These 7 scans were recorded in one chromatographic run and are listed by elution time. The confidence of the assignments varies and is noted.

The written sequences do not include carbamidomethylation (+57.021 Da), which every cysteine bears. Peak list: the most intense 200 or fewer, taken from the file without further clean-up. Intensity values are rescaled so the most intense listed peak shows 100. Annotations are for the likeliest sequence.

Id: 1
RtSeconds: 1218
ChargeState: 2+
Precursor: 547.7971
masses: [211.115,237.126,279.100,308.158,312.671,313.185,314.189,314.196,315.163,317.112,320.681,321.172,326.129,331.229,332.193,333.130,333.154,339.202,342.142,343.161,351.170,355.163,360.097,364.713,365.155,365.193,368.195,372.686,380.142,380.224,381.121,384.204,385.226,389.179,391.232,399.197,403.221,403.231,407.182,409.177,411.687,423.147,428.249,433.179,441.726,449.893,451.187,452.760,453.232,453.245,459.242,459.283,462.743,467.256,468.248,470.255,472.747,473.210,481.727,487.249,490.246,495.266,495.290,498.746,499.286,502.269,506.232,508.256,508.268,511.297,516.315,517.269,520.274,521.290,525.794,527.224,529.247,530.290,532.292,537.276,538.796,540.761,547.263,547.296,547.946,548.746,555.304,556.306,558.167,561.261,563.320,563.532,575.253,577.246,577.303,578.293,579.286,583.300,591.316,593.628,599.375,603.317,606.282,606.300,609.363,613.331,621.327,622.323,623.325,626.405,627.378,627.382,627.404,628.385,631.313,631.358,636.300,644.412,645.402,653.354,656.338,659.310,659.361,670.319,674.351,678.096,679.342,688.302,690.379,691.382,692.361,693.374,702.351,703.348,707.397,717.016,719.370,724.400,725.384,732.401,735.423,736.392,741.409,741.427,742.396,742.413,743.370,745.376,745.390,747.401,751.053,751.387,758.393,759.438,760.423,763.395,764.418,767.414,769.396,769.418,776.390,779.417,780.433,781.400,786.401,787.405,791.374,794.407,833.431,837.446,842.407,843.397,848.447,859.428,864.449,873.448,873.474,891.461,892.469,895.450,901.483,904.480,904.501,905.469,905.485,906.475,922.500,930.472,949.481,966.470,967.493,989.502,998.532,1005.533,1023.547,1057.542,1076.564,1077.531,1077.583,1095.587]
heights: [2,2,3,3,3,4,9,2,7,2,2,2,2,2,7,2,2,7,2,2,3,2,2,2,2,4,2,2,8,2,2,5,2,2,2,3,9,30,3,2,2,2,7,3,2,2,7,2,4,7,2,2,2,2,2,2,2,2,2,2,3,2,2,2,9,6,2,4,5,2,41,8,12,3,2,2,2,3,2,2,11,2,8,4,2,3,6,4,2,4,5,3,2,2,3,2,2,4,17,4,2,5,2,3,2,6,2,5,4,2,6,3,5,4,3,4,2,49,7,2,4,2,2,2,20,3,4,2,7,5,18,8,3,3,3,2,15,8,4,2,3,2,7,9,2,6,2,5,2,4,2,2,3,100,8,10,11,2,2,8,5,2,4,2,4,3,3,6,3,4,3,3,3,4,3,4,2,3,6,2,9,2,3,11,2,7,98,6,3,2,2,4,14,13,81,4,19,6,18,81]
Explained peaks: y3 at 332.193, y4 at 403.231, y5 at 516.315, y6 at 644.412, y7 at 759.438, y7^2 at 380.224, y8 at 922.500, y9 at 1023.547, b4 at 451.187, b5 at 579.286, b6 at 692.361, b7 at 763.395, b8 at 891.461, y3-NH3 at 315.163, y5-NH3 at 499.286, y6-NH3 at 627.382, y6-NH3^2 at 314.196, y7-H2O at 741.427, y8-H2O at 904.501, y8-NH3 at 905.469, y8-NH3^2 at 453.245, y9-H2O at 1005.533, b4-H2O at 433.179, b5-H2O at 561.261, b6-H2O at 674.351, b7-H2O at 745.390, b8-H2O at 873.448, b9-H2O at 930.472, a3 at 308.158, p-H2O^2 at 538.796, int. YD at 279.100, int. DKLA at 428.249, int. YDKL at 520.274, y8-NH3 iso1 at 906.475
Best hit: ATYDKLAQGK, 99%

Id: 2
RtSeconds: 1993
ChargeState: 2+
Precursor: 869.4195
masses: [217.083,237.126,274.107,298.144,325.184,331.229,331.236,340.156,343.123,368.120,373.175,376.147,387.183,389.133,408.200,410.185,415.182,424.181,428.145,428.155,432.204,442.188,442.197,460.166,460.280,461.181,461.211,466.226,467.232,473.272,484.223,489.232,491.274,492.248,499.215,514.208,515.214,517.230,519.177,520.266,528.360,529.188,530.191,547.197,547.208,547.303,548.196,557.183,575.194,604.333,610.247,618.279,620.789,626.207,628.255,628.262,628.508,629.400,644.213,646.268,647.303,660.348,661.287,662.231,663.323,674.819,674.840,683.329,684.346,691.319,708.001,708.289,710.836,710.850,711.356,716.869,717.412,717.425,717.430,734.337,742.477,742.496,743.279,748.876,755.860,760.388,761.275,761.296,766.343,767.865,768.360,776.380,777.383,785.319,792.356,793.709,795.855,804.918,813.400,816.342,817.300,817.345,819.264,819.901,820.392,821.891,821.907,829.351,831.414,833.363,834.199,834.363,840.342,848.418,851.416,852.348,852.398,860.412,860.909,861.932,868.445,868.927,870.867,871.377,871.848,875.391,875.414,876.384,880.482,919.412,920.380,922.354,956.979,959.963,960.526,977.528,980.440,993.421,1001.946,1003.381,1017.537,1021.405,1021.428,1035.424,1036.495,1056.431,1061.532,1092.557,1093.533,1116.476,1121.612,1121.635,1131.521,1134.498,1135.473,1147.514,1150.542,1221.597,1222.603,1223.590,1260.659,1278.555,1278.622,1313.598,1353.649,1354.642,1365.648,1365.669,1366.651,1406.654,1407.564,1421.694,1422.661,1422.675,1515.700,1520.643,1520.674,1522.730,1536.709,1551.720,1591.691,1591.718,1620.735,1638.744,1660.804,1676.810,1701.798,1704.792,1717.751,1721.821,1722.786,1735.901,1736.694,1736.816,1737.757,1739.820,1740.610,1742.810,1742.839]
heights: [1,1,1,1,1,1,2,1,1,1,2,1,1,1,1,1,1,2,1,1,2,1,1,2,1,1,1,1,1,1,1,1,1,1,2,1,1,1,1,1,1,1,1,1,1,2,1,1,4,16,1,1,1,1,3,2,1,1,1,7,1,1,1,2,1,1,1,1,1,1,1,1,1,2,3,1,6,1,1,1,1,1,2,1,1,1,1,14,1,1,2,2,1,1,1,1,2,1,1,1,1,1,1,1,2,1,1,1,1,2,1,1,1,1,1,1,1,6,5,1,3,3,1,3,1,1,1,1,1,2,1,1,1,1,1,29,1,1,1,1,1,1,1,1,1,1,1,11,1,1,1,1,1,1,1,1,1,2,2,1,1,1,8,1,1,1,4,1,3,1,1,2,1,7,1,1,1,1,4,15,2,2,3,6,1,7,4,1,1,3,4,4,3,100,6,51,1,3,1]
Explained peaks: y3 at 331.236, y4 at 460.280, y5 at 547.303, y6 at 604.333, y7 at 717.412, y8 at 880.482, y9 at 977.528, y10 at 1092.557, y11 at 1221.597, y12 at 1278.622, y13 at 1365.648, y13^2 at 683.329, y14 at 1422.675, y15 at 1551.720, y16 at 1638.744, b4 at 373.175, b6 at 517.230, b7 at 646.268, b8 at 761.296, b10 at 1021.405, b11 at 1134.498, b13 at 1278.555, b14 at 1407.564, b15 at 1520.674, b16 at 1591.718, y13-NH3^2 at 674.819, y16-H2O at 1620.735, b3-H2O at 298.144, b5-H2O at 442.197, b6-H2O at 499.215, b7-H2O at 628.255, b8-H2O at 743.279, b9-H2O at 840.342, b11-H2O at 1116.476, a6 at 489.232, a10 at 993.421, p-H2O^2 at 860.412, int. SGED at 389.133, int. PYLGSE at 647.303, p-H2O^2 iso1 at 860.909, y11 iso1 at 1222.603, y13 iso1 at 1366.651
Best hit: VSEGSGEDPYLGSEIAK, 99%

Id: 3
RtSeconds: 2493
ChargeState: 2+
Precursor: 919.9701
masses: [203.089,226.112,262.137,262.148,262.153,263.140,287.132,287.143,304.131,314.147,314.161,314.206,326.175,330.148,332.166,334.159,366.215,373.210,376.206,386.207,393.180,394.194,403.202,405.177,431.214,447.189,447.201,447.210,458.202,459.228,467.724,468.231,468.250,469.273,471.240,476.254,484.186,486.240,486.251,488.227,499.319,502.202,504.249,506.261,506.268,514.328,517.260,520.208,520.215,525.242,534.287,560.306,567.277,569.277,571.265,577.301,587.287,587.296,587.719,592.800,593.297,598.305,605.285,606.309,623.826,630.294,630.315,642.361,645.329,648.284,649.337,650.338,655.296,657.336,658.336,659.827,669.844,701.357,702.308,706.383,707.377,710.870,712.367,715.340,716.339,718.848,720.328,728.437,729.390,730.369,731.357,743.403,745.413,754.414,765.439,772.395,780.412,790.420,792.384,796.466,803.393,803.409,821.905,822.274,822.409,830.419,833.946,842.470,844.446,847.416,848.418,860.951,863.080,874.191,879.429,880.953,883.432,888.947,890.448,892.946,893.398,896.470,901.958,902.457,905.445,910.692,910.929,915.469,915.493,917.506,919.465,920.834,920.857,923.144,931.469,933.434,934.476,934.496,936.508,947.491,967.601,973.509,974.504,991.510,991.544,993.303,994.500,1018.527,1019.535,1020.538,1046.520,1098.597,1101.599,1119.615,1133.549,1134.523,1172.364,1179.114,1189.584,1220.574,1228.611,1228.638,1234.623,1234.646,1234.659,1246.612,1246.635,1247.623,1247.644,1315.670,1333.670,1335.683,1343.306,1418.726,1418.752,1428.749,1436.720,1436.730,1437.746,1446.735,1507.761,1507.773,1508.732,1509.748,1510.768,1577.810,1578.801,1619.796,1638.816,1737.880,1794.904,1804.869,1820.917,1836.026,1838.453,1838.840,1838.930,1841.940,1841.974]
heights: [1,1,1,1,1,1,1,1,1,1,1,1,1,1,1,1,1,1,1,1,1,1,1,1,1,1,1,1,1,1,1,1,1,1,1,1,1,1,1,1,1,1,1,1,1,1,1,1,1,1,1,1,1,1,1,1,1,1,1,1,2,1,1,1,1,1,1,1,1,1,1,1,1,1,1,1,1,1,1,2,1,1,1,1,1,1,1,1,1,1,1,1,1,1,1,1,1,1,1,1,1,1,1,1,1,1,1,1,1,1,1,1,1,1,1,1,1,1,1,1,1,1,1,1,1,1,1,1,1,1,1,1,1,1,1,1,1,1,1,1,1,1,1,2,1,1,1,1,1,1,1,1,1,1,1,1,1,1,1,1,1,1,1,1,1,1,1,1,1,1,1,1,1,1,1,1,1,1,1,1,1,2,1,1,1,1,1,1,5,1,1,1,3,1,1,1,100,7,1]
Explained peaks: y2 at 262.137, y3 at 393.180, y4 at 506.268, y5 at 593.297, y6 at 706.383, y8 at 934.496, y9 at 991.510, y10 at 1119.615, y10^2 at 560.306, y11 at 1234.646, y12 at 1335.683, y13 at 1436.730, y14 at 1507.773, y15 at 1638.816, y16 at 1737.880, b3 at 332.166, b4 at 403.202, b5 at 504.249, b7 at 720.328, b9 at 905.445, b10 at 1018.527, b11 at 1133.549, b11^2 at 567.277, b12 at 1246.635, b12^2 at 623.826, b13 at 1333.670, b14 at 1446.735, b15 at 1577.810, y7-H2O at 803.393, y8-NH3^2 at 459.228, y9-H2O at 973.509, y9-NH3 at 974.504, y10-H2O at 1101.599, y12-NH3^2 at 659.827, y13-H2O at 1418.726, b5-H2O at 486.240, b6-H2O at 587.287, b7-H2O at 702.308, b8-H2O at 830.419, b12-H2O at 1228.638, b13-H2O at 1315.670, b13-H2O^2 at 658.336, b14-H2O at 1428.749, a5 at 476.254, a14 at 1418.752, p at 1838.930, b10 iso1 at 1019.535, b12 iso1 at 1247.644
Best hit: TVMATTDKGLDISLMDK, 90%

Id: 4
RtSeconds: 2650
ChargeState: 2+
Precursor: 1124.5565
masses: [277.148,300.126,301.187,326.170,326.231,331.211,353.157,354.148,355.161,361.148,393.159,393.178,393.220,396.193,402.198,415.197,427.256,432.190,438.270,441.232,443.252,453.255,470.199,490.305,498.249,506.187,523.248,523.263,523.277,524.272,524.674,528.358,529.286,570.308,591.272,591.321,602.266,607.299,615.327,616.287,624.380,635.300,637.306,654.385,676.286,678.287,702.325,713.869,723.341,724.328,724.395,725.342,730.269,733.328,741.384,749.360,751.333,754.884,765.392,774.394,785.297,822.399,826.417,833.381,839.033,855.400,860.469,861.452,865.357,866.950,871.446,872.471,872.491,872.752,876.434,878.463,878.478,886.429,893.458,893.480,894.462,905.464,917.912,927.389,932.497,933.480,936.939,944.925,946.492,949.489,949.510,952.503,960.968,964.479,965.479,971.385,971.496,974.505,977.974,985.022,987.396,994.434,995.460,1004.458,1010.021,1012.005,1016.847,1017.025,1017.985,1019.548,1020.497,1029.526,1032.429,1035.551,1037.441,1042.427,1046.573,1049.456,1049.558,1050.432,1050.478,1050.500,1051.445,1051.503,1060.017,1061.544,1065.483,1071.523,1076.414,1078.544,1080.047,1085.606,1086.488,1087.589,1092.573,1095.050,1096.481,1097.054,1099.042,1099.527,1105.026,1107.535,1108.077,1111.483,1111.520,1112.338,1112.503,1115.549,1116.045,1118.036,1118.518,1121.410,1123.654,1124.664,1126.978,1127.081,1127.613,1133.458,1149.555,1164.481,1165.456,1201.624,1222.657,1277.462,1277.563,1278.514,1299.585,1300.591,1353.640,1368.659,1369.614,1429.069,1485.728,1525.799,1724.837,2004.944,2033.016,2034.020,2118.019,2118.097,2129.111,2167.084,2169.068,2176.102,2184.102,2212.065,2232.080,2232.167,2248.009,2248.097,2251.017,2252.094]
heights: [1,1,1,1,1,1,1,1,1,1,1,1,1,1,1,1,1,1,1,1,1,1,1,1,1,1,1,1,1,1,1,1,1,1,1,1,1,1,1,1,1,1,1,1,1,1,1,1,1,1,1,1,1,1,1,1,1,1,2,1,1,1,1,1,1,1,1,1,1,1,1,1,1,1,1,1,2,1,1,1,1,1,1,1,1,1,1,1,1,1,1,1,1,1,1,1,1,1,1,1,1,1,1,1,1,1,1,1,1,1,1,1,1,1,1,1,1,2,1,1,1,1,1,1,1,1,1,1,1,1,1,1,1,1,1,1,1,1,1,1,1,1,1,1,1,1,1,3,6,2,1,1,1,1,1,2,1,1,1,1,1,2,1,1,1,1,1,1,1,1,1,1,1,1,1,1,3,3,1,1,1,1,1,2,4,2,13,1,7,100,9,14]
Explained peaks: y3 at 393.220, y6 at 723.341, y7 at 822.399, y11 at 1299.585, y18 at 2033.016, b3 at 353.157, b5 at 523.263, b7 at 765.392, b8 at 878.478, b9 at 949.510, b18^2 at 977.974, y9-H2O at 1065.483, b4-NH3 at 393.159, b8-H2O at 860.469, b8-NH3 at 861.452, b9-NH3 at 932.497, b14-NH3^2 at 754.884, b16-NH3 at 1724.837, p-H2O^2 at 1115.549, p-NH3^2 at 1116.045, p at 2248.097, y11 iso1 at 1300.591, y18 iso1 at 2034.020
Best hit: QSHGLELIASENFVSENVM[Oxidation]K, 60%

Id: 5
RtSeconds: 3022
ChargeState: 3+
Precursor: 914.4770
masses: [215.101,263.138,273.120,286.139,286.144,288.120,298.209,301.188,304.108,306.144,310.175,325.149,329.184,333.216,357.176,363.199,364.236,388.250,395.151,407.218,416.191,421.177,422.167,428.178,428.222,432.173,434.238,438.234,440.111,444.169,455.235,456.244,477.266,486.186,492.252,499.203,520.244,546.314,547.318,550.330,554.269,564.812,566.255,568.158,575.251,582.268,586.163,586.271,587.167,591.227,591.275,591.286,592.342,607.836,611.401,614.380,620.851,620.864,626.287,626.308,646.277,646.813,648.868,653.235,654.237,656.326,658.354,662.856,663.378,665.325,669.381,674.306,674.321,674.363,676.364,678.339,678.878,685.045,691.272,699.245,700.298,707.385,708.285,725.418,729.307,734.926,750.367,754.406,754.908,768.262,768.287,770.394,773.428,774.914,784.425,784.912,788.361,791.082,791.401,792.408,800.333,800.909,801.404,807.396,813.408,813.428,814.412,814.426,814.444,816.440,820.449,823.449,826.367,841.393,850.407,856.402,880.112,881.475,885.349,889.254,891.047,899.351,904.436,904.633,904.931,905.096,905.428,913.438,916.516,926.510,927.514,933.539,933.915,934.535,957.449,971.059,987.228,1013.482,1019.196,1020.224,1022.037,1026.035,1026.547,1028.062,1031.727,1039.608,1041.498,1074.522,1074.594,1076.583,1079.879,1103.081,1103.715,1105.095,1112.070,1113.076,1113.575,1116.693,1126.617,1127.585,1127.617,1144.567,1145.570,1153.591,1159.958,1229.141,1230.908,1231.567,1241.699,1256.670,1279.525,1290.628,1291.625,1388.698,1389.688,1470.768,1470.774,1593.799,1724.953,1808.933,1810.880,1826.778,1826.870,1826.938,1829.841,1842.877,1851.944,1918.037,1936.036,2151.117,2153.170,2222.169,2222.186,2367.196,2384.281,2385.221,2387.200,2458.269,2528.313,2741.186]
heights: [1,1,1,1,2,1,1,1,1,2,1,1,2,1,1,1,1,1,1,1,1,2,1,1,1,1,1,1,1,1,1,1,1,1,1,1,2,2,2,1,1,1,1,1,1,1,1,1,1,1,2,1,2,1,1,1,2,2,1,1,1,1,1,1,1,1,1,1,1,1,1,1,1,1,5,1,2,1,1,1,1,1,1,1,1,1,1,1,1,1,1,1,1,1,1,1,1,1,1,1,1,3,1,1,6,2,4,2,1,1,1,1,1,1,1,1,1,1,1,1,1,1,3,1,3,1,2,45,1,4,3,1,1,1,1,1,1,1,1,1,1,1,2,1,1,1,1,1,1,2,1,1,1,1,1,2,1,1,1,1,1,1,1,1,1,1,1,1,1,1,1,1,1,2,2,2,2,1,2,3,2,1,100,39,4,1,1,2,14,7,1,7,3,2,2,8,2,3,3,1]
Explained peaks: y3 at 301.188, y5 at 592.342, y7 at 820.449, y8 at 933.539, y15 at 1724.953, y17 at 1936.036, y19 at 2151.117, y20 at 2222.169, y21 at 2385.221, b2 at 215.101, b3 at 286.139, b4 at 357.176, b5 at 520.244, b6 at 591.275, y8-NH3 at 916.516, y17-H2O at 1918.037, y20-NH3^2 at 1103.081, y21-H2O at 2367.196, b7-H2O at 674.321, b8-H2O at 788.361, y8 iso1 at 934.535
Best hit: VDAAYATNPNYITSDVIIIDKYPGK, 90%

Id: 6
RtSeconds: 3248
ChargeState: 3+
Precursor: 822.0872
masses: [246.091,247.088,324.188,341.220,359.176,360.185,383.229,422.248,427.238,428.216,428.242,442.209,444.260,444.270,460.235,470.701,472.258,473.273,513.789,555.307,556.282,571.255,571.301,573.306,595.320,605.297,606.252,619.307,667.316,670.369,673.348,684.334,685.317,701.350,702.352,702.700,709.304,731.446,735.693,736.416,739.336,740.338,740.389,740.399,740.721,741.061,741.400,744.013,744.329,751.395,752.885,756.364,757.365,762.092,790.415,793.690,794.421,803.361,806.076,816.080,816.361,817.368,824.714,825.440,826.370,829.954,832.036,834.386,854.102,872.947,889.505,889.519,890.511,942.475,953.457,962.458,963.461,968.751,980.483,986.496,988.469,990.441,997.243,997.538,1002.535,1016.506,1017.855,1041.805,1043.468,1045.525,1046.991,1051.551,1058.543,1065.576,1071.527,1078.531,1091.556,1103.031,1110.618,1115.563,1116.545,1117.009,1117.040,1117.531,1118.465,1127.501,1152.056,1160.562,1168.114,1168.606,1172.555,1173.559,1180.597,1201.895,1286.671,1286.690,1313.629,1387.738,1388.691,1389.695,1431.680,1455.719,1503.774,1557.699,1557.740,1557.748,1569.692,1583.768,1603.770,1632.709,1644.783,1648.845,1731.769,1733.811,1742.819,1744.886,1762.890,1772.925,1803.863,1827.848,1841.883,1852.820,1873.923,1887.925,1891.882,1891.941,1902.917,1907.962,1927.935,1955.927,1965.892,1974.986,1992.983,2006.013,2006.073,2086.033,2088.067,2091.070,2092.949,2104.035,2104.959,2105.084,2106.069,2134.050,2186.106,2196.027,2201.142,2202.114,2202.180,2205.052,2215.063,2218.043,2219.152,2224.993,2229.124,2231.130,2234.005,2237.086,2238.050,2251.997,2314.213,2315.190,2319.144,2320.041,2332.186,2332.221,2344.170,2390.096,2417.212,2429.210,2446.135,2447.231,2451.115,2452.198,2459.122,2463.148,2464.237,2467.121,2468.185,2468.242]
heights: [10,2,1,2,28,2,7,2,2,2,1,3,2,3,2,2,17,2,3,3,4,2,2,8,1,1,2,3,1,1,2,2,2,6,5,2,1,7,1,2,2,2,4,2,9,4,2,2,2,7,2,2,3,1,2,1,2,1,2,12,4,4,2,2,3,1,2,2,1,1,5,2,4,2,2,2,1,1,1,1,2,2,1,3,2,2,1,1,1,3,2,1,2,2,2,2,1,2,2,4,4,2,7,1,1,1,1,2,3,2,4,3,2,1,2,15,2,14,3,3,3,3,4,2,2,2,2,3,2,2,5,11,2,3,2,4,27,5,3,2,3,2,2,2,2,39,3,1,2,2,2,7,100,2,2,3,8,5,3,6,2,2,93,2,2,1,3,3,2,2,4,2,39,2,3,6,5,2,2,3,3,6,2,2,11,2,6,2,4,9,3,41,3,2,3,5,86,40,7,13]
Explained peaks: y6 at 731.446, y8 at 889.505, y9^2 at 513.789, y10^2 at 595.320, y11 at 1286.690, y12 at 1387.738, y13^2 at 751.395, y14 at 1648.845, y15 at 1762.890, y16 at 1891.941, y17 at 1992.983, y18 at 2106.069, y19 at 2219.152, y19^3 at 740.389, b2 at 246.091, b3 at 359.176, b4 at 472.258, b5 at 573.306, b15 at 1733.811, b19 at 2205.052, b19^2 at 1103.031, y15-H2O at 1744.886, y15-H2O^2 at 872.947, y16-H2O at 1873.923, y17-H2O at 1974.986, y18-H2O at 2088.067, y19-H2O at 2201.142, y19-NH3 at 2202.114, y20-H2O at 2315.190, b5-NH3 at 556.282, b6-H2O at 684.334, b6-NH3 at 685.317, p-H2O^3 at 816.080, p at 2464.237, int. NIL at 341.220, y19^3 iso1 at 740.721, y19^3 iso2 at 741.061, y19^3 iso3 at 741.400, y8 iso1 at 890.511
Best hit: MNILTENFNTPYHSAPFNIIK, 99%

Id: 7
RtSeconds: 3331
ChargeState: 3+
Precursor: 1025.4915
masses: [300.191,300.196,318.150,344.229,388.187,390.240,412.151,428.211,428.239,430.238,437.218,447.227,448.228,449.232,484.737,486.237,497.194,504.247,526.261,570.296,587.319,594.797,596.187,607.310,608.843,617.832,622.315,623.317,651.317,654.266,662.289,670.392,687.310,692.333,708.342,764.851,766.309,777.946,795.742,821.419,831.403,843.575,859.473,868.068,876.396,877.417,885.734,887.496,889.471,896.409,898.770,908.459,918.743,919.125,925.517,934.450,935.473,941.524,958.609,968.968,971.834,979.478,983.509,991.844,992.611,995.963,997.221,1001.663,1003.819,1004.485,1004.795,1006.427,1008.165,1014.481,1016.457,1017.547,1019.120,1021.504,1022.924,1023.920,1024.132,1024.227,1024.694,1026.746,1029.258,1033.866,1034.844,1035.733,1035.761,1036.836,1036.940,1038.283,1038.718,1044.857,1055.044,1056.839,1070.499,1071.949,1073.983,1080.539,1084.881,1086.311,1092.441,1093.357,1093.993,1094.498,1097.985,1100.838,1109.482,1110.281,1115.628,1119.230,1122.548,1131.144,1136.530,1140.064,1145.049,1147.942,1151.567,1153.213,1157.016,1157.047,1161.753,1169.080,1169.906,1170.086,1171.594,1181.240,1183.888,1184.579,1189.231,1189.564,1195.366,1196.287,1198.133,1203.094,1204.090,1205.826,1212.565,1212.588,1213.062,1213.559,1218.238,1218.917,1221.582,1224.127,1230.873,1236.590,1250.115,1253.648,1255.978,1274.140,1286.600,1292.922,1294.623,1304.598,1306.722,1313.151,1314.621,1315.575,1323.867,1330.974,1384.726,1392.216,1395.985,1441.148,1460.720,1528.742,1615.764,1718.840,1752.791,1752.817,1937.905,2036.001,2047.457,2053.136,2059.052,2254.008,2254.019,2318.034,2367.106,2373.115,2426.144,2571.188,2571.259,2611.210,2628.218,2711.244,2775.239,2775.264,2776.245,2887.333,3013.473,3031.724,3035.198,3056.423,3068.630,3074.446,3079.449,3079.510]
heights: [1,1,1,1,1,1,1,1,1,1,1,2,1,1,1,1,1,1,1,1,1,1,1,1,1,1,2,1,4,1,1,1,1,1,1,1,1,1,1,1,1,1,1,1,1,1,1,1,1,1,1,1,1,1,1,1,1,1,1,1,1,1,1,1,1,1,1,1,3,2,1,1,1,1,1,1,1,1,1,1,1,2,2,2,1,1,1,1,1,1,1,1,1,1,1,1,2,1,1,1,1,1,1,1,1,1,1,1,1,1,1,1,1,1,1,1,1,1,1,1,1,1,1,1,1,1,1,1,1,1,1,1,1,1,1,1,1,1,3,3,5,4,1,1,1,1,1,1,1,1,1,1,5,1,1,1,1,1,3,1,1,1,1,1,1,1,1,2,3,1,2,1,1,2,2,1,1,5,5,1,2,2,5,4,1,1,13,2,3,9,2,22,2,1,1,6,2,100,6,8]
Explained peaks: y8^2 at 526.261, y9^2 at 594.797, y12 at 1528.742, y13 at 1615.764, y14 at 1752.791, y16^2 at 968.968, y19 at 2254.019, y20 at 2367.106, y21^2 at 1212.565, y22 at 2571.188, y23 at 2628.218, y23^2 at 1314.621, y24 at 2775.239, b3 at 300.191, b4 at 447.227, b5 at 504.247, b6 at 651.317, b7 at 708.342, b8 at 821.419, b20^2 at 1093.993, y23-NH3 at 2611.210, y24-CH4SO at 2711.244, b5-H2O at 486.237, b6-CH4SO at 587.319, p at 3074.446, b4 iso1 at 448.228, b4 iso2 at 449.232, b20^2 iso1 at 1094.498, y21^2 iso1 at 1213.062, y21^2 iso2 at 1213.559, y24 iso1 at 2776.245
Best hit: SVLM[Oxidation]GFGLDSDAIHSPNEHYGLFNFYK, 90%

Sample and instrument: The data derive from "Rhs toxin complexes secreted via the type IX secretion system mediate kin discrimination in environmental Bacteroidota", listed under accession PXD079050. This sample is of Chryseobacterium nematophagum origin. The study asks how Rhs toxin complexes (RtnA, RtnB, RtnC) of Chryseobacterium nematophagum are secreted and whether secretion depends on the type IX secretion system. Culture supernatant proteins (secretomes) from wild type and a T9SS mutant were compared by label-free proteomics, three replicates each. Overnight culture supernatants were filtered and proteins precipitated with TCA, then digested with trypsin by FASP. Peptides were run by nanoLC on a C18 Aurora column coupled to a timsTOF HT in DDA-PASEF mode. Cleavage enzyme: trypsin. Instrument | timsTOF HT.